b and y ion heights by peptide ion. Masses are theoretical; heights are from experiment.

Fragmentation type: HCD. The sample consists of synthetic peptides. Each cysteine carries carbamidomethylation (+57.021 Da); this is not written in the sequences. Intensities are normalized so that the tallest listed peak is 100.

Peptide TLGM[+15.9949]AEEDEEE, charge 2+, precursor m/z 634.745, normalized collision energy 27
148.060 [100] (y1)
272.160 [8] (b3)
277.103 [16] (y2)
419.196 [11] (b4)
490.233 [11] (b5)
619.276 [12] (b6)
748.318 [11] (b7)
863.345 [18] (b8)
992.388 [28] (b9)
1121.430 [13] (b10)

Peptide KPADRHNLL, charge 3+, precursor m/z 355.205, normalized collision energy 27
132.102 [56] (y1)
245.186 [21] (y2)
353.193 [19] (b6²⁺)
410.215 [63] (b7²⁺)
412.219 [9] (b4)
419.730 [8] (y7²⁺)
466.757 [20] (b8²⁺)
468.257 [100] (y8²⁺)
652.389 [9] (y5)
767.416 [17] (y6)
838.453 [36] (y7)

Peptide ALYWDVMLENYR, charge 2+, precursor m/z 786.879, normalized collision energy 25
175.119 [5] (y1)
185.128 [22] (b2)
338.182 [7] (y2)
348.192 [36] (b3)
452.225 [16] (y3)
534.271 [11] (b4)
581.268 [35] (y4)
613.287 [10] (y9²⁺)
649.298 [12] (b5)
694.352 [43] (y5)
694.819 [21] (y10²⁺)
748.366 [12] (b6)
825.392 [82] (y6)
879.407 [8] (b7)
924.461 [47] (y7)
992.491 [4] (b8)
1039.488 [100] (y8)
1225.567 [80] (y9)
1388.630 [27] (y10)

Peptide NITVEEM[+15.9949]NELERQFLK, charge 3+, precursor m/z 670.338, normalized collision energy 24
147.113 [1] (y1)
228.134 [17] (b2)
260.197 [1] (y2)
329.182 [3] (b3)
346.216 [1] (y5²⁺)
407.265 [1] (y3)
428.250 [1] (b4)
467.279 [1] (y7²⁺)
557.293 [1] (b5)
588.822 [1] (y9²⁺)
662.340 [2] (y10²⁺)
691.425 [1] (y5)
726.861 [4] (y11²⁺)
791.383 [17] (y12²⁺)
820.468 [1] (y6)
840.917 [18] (y13²⁺)
891.441 [100] (y14²⁺)
933.552 [1] (y7)
947.983 [1] (y15²⁺)

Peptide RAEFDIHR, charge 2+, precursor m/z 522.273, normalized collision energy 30
175.119 [68] (y1)
228.146 [1] (b2)
312.178 [5] (y2)
357.188 [9] (b3)
425.262 [85] (y3)
435.217 [5] (b7²⁺)
444.222 [4] (y7²⁺)
504.257 [4] (b4)
540.289 [1] (y4)
619.283 [100] (b5)
687.357 [11] (y5)
732.367 [17] (b6)
816.400 [6] (y6)
869.426 [38] (b7)
887.437 [19] (y7)

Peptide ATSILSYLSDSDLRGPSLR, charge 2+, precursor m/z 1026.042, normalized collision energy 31
173.092 [4] (b2)
175.119 [54] (y1)
260.124 [11] (b3)
288.203 [7] (y2)
373.208 [24] (b4)
472.288 [11] (y4)
486.292 [12] (b5)
500.780 [100] (y9²⁺)
529.309 [44] (y5)
558.294 [11] (y10²⁺)
573.324 [5] (b6)
601.810 [6] (y11²⁺)
658.352 [7] (y12²⁺)
685.410 [6] (y6)
736.388 [8] (b7)
739.884 [9] (y13²⁺)
783.400 [8] (y14²⁺)
798.494 [97] (y7)
839.942 [14] (y15²⁺)
849.472 [6] (b8)
896.484 [11] (y16²⁺)
936.504 [5] (b9)
940.000 [9] (y17²⁺)
990.523 [7] (y18²⁺)
1000.553 [63] (y9)
1051.531 [5] (b10)
1202.612 [10] (y11)
1253.590 [8] (b12)
1315.696 [5] (y12)
1522.775 [11] (b14)
1565.792 [5] (y14)
1876.965 [5] (b18)
1878.992 [4] (y17)

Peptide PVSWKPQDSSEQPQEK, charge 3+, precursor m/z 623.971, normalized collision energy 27
147.113 [10] (y1)
197.128 [30] (b2)
276.155 [7] (y2)
284.160 [7] (b3)
469.740 [3] (b8²⁺)
470.240 [5] (b4)
588.262 [3] (y10²⁺)
621.293 [7] (b11²⁺)
636.789 [9] (y11²⁺)
685.323 [13] (b12²⁺)
700.836 [12] (y12²⁺)
758.368 [6] (y6)
837.392 [100] (y14²⁺)
845.400 [4] (y7)
886.926 [31] (y15²⁺)
932.432 [7] (y8)
1272.570 [22] (y11)

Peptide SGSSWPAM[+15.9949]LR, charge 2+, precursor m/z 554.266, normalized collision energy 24
145.061 [2] (b2)
175.119 [1] (y1)
232.093 [3] (b3)
288.203 [1] (y2)
302.168 [3] (y5²⁺)
319.125 [4] (b4)
395.207 [6] (y6²⁺)
435.238 [1] (y3)
438.723 [1] (y7²⁺)
482.239 [2] (y8²⁺)
505.204 [9] (b5)
506.276 [3] (y4)
510.750 [1] (y9²⁺)
602.257 [1] (b6)
603.328 [100] (y5)
789.408 [13] (y6)
820.329 [1] (b8)
876.440 [5] (y7)
963.472 [1] (y8)
1020.493 [1] (y9)